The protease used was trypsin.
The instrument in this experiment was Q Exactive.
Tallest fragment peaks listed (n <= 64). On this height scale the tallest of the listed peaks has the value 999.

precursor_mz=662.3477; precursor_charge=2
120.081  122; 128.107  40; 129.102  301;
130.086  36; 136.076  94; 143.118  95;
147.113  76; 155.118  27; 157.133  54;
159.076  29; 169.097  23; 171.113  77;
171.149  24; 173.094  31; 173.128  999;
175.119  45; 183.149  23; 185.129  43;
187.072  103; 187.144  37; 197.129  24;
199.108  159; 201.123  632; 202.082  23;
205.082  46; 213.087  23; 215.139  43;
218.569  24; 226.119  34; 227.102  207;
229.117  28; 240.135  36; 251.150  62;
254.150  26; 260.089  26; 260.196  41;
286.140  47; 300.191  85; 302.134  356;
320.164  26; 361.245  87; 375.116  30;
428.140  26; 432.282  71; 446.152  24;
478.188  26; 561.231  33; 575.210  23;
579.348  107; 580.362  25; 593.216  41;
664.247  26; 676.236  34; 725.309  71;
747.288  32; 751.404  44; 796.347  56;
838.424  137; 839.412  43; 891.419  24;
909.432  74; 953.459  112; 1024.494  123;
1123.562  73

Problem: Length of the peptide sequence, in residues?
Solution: 13 residues long.

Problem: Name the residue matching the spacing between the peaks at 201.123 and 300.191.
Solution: The gap is 99.068, which matches valine (V), residue mass 99.068.

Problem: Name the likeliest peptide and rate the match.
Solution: TVVADSGDFATIK 90%

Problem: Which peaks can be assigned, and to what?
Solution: [(120.08, "imm(F)"), (129.10, "y1-H2O"), (130.09, "y1-NH3"), (143.12, "int. VA-CO"), (147.11, "y1"), (159.08, "int. AD-CO"), (171.11, "int. VA"), (173.09, "int. AT"), (173.13, "a2"), (187.07, "int. AD"), (187.14, "int. TI-CO"), (197.13, "int. TI-H2O"), (201.12, "b2"), (215.14, "int. TI"), (260.09, "int. DSG"), (260.20, "y2"), (286.14, "int. VAD"), (300.19, "b3"), (361.25, "y3"), (375.12, "int. DSGD"), (432.28, "y4"), (579.35, "y5"), (751.40, "y7"), (838.42, "y8"), (953.46, "y9"), (1024.49, "y10"), (1123.56, "y11")]

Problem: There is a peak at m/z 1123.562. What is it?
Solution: The ion observed at m/z 1123.562 is y11. It represents the last 11 residues (VADSGDFATIK), charge 1+.

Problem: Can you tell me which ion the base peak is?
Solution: Ion: a2. m/z: 173.128. Corresponds to the first 2 residues (TV), charge 1+, minus CO.

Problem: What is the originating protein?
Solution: Transaldolase (AA0117_g5183, A0A177DIQ1, Alternaria alternata), residues 14 to 26.